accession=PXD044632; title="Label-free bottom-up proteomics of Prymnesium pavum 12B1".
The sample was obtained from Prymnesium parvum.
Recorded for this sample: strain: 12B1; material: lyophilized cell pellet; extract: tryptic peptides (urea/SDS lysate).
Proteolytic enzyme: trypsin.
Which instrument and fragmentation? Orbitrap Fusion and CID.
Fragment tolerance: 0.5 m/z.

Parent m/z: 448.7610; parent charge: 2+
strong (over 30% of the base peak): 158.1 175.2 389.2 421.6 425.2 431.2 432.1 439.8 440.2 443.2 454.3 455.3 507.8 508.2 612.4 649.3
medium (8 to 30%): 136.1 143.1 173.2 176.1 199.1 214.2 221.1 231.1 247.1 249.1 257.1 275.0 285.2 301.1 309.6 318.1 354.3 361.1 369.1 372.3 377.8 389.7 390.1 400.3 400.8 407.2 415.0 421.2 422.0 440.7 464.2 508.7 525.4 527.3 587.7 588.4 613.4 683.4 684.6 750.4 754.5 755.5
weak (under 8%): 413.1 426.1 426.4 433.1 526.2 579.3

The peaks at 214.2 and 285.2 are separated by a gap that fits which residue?
The gap amounts to 71.0; the matching residue is alanine (A) at residue mass 71.0.

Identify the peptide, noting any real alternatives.
AAAASAPPLK [99%]

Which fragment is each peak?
[(454.3, "y4"), (439.8, "precursor-H2O++"), (612.4, "y6"), (443.2, "b6"), (425.2, "b6-H2O"), (683.4, "y7"), (525.4, "y5"), (372.3, "b5"), (214.2, "b3"), (285.2, "b4"), (613.4, "y6 iso1"), (377.8, "y8++"), (754.5, "y8"), (143.1, "b2"), (257.1, "a4"), (354.3, "b5-H2O"), (750.4, "b9"), (755.5, "y8 iso1"), (684.6, "y7 iso1"), (526.2, "y5 iso1"), (413.1, "y9++"), (426.1, "b6-H2O iso1")]